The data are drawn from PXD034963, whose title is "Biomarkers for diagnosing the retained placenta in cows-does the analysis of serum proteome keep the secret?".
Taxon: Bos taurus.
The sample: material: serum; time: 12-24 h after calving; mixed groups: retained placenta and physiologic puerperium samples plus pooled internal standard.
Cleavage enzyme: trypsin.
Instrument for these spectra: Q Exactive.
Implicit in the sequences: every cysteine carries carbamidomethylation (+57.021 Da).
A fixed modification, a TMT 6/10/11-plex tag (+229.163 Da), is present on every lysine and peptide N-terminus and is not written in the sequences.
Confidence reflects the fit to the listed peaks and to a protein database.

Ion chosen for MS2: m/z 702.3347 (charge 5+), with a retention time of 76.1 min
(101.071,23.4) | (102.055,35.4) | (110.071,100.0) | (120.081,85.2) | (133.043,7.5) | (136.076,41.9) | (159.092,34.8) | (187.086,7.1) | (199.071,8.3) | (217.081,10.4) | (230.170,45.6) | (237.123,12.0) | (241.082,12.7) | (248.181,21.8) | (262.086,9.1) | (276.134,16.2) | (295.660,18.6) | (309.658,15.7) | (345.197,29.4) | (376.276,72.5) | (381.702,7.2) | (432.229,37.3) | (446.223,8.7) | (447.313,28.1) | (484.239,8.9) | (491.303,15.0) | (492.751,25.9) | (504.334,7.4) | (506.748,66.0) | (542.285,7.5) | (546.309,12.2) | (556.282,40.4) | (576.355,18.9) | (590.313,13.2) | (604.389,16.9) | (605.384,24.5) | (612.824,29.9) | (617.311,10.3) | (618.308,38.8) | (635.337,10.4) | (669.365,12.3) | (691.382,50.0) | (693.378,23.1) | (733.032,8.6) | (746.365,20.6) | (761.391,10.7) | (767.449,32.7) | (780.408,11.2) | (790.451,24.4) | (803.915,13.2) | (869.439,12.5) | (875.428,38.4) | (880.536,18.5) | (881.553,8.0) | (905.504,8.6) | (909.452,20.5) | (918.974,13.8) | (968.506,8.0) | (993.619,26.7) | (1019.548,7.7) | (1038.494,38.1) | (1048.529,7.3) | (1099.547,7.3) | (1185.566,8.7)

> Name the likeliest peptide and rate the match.
- N[Deamidated]SWQEGDTYTCVVMHEALHNHYTQK (confident, 99%)

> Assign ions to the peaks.
110.071,immonium H
376.276,y1
230.170,tag ion
136.076,immonium Y
618.308,b3
432.229,b2
102.055,immonium E
159.092,immonium W
345.197,b1
605.384,y3
101.071,immonium Q
746.365,b4
918.974,y13++
590.313,a3
803.915,y11++
869.439,y12++
733.032,y16+++
905.504,y5
968.506,y14++
1019.548,y6
133.043,immonium C(cam)
504.334,y2
1048.529,y15++

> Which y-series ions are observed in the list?
y1, y2, y3, y5, y6, y11, y12, y13, y14, y15 and y16.